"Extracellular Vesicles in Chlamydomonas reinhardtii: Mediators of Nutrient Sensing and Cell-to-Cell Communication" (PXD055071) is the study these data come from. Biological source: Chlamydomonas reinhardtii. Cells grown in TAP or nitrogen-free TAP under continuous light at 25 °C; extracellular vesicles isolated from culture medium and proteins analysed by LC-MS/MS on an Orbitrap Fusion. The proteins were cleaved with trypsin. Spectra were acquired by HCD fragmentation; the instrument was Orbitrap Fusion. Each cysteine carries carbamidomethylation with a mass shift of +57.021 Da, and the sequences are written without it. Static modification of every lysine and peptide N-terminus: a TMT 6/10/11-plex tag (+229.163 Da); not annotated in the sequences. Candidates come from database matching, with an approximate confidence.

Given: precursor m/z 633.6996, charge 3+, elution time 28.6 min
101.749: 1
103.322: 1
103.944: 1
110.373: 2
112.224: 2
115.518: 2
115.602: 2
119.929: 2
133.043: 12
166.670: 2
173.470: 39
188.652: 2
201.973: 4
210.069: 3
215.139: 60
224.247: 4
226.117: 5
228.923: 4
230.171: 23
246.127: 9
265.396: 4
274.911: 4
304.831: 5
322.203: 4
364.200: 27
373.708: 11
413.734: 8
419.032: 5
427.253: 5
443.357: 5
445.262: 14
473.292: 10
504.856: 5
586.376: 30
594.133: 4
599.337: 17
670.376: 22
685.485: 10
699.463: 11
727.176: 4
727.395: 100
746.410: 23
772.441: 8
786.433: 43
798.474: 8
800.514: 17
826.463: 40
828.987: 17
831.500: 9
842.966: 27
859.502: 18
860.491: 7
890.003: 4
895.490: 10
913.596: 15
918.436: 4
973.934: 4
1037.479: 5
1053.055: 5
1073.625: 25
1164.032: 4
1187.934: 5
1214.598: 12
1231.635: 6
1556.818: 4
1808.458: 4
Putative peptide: AGSPGAGVCIDKLPV
Est. probability: 99%
Formula: C78[13C]8H145N19[15N]2O24S | Theoretical neutral mass: 1898.0701 Da | Intensity explained: 62% | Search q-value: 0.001 | Residues whose order the peaks leave open: A1-S3, P4-G5, P14-V15
Matched peaks: 133.043 -> immonium C(cam) | 215.139 -> y2 | 226.117 -> internal PGA | 230.171 -> cleaved tag | 427.253 -> b3-H2O | 445.262 -> b3 | 473.292 -> internal DK | 586.376 -> internal IDK | 599.337 -> b5 | 670.376 -> b6 | 685.485 -> y4 | 699.463 -> internal IDKL | 727.395 -> b7 | 746.410 -> internal CIDK | 786.433 -> b12^2+ | 798.474 -> a8 | 800.514 -> y5 | 826.463 -> b8 | 913.596 -> y6 | 1073.625 -> y7 | 1214.598 -> b11